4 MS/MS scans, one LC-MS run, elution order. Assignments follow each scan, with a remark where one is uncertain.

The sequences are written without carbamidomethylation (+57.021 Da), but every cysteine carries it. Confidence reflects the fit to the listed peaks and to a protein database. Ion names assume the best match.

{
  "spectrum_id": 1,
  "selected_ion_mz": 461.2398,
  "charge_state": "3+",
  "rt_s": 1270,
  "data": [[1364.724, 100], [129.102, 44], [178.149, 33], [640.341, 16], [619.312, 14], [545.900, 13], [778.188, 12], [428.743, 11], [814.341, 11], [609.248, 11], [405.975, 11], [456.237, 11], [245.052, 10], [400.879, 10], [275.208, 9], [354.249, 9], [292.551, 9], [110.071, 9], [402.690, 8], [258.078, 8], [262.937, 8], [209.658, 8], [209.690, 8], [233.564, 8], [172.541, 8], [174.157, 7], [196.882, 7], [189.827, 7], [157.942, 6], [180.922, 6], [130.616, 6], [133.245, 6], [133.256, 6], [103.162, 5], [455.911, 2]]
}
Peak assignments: no assignments
Candidate sequences: no confident match

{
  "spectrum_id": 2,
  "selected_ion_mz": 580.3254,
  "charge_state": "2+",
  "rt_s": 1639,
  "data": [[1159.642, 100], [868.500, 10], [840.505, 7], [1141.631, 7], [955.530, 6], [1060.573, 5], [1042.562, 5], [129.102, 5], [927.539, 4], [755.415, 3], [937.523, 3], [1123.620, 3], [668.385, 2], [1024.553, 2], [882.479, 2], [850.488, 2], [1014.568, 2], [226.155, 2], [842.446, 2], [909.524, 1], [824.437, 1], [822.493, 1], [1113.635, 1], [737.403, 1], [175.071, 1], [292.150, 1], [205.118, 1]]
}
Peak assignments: no assignments
Candidate sequences: no reliable match

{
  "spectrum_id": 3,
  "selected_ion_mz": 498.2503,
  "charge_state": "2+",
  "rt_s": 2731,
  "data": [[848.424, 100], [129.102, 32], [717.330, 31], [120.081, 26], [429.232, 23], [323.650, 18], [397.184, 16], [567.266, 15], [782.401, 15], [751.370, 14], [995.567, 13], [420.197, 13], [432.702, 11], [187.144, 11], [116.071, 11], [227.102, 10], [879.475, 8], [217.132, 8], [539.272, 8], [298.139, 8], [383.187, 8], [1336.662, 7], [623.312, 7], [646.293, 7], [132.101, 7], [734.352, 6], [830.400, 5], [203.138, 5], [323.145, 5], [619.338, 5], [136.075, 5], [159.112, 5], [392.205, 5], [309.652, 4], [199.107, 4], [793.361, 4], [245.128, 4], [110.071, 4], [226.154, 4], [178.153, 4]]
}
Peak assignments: no assignments
Candidate sequences: none found

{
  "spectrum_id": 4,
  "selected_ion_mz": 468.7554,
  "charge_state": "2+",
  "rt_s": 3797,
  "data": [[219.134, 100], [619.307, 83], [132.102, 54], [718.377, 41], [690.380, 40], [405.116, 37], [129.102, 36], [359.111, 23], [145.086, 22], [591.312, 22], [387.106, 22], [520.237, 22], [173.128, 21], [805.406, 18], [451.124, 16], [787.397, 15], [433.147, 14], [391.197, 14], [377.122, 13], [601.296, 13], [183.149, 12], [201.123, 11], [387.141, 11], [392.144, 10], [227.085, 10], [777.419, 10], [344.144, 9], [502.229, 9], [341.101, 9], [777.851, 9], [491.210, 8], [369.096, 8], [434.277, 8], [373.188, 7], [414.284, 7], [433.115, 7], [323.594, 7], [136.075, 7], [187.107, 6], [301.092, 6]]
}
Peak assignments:
y1+ 132.10
y2+ 219.13
b3+ 391.20
b4+ 520.24
b5+ 619.31
b6+ 718.38
b7+ 805.41
y2-H2O+ 201.12
b3-H2O+ 373.19
b4-H2O+ 502.23
b5-H2O+ 601.30
b7-H2O+ 787.40
a5+ 591.31
a6+ 690.38
internal VS 187.11
internal DEV 344.14
internal FDE 392.14
internal FDEV 491.21
Candidate sequences: {"KFDEVVSL": "90%"}

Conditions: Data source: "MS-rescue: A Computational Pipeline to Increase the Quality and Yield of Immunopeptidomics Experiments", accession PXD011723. The analysed material came from Homo sapiens. Digestion: none; peptides measured without protease treatment. Instrument = Orbitrap Fusion Lumos.